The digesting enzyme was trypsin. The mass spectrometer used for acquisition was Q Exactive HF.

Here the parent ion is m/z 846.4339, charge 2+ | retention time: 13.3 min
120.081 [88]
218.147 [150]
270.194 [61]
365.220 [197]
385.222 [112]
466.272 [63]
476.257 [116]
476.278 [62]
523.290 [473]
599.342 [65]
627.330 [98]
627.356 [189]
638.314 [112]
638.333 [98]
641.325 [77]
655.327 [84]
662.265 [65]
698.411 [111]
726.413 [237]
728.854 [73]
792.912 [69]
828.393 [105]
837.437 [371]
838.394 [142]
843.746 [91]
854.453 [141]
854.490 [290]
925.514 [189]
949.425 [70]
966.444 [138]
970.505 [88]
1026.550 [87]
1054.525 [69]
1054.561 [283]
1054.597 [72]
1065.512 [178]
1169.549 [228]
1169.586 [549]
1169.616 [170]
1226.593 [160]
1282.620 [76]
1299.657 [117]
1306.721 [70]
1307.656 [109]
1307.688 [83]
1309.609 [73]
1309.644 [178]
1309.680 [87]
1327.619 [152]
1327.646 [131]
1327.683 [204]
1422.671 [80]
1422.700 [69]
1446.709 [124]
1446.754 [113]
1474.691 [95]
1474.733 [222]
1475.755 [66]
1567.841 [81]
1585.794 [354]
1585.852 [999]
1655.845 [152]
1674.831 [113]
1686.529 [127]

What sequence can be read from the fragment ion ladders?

Precursor neutral mass is 1690.853 Da (m/z 846.4339, charge state 2+).

y ladder, starting at 19.018 for water plus a proton, read from the C-terminus:
y2 218.147: +199.129 = possibly A + K (order not shown)
y3 365.220: +147.073 = F
y4 466.272: +101.052 = T
y5 523.290: +57.018 = G
y6 638.314: +115.024 = D
y8 838.394: +200.080 = possibly A + E, or C + P (order not shown)
y9 966.444: +128.050 = Q
y10 1065.512: +99.068 = V
y12 1307.656: +242.144 = possibly E + L/I, or K + N (order not shown)
y13 1422.671: +115.015 = D
From the final y ion to the whole peptide (MH+): 269.19 = possibly L/I + R (order not shown)

b ions read from the N-terminal end; the starting point is a proton (1.007):
b2 270.194: +269.187 = possibly L/I + R (order not shown)
b3 385.222: +115.028 = D
b5 627.356: +242.134 = possibly E + L/I, or K + N (order not shown)
b6 726.413: +99.057 = V
b7 854.490: +128.077 = Q
b8 925.514: +71.024 = A
b9 1054.561: +129.047 = E
b10 1169.586: +115.025 = D
b11 1226.593: +57.007 = G
b12 1327.646: +101.053 = T
b13 1474.733: +147.087 = F
Going from the last b ion to the whole peptide (MH+ minus water): 199.12 = possibly A + K (order not shown)

From these steps alone: <269.187>D<242.134>VQAEDGTF<199.129>.

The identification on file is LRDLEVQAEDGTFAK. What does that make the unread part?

The gap of 269.187 is LR, calculated 269.185.
The gap of 242.134 is LE, calculated 242.127.
The gap of 199.129 is AK, calculated 199.132.
Calculated mass 1690.853 Da; observed 1690.853 Da.

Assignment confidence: almost certain
Interpreted peaks:
120.081,imm F
218.147,y2
270.194,b2
365.220,y3
385.222,b3
466.272,y4
523.290,y5
627.356,b5
638.314,y6
655.327,b12-H2O²⁺
726.413,b6
728.854,b13-H2O²⁺
837.437,prec-H2O²⁺
838.394,y8
854.490,b7
925.514,b8
949.425,y9-NH3
966.444,y9
1054.561,b9
1065.512,y10
1169.586,b10
1226.593,b11
1299.657,a12
1307.656,y12
1309.644,b12-H2O
1327.646,b12
1422.671,y13
1474.733,b13